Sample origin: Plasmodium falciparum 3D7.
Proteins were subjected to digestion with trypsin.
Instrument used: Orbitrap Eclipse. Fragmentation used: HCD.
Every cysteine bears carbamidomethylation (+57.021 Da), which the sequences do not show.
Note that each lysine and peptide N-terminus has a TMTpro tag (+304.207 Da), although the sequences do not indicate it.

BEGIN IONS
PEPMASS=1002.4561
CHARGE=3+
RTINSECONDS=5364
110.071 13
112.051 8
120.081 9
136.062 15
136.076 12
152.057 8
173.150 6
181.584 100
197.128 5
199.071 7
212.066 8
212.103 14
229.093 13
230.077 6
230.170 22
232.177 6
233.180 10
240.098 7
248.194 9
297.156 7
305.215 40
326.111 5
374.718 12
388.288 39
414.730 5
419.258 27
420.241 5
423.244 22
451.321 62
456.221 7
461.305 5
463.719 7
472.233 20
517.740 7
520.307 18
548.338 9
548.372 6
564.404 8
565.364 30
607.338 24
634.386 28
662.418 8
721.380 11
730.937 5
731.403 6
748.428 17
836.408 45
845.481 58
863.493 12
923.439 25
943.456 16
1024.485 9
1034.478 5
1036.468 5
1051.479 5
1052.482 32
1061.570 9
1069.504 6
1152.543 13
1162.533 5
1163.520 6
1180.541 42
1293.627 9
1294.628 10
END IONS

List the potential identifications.
NTSNDSEQINNNLS(ph)FPNS(ph)NK
P(correct): 99%
Other contenders: none close

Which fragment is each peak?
{"451.321": "y1", "565.364": "y2", "943.456": "y5", "472.233": "y5++", "419.258": "b1", "520.307": "b2", "607.338": "b3", "721.380": "b4", "836.408": "b5", "923.439": "b6", "1052.482": "b7", "1180.541": "b8", "1293.627": "b9", "548.338": "y2-NH3", "634.386": "y3-H3PO4", "748.428": "y4-H3PO4", "374.718": "y4-H3PO4++", "845.481": "y5-H3PO4", "423.244": "y5-H3PO4++", "463.719": "y5-NH3++", "1034.478": "b7-H2O", "1162.533": "b8-H2O", "1163.520": "b8-NH3", "1024.485": "a7", "1152.543": "a8", "212.103": "int PN", "229.093": "int NN", "230.077": "int ND", "456.221": "int INNN", "120.081": "immonium F", "305.215": "intact tag", "1294.628": "b9 13C"}

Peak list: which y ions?
y1, y2 and y5.

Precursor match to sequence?
Against the calculated m/z of 1002.4560, the error is +0.1 ppm.

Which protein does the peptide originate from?
Uncharacterized protein (PF3D7_0822900, Q8IB63), residues 1015 to 1034.

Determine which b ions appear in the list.
b1, b2, b3, b4, b5, b6, b7, b8 and b9.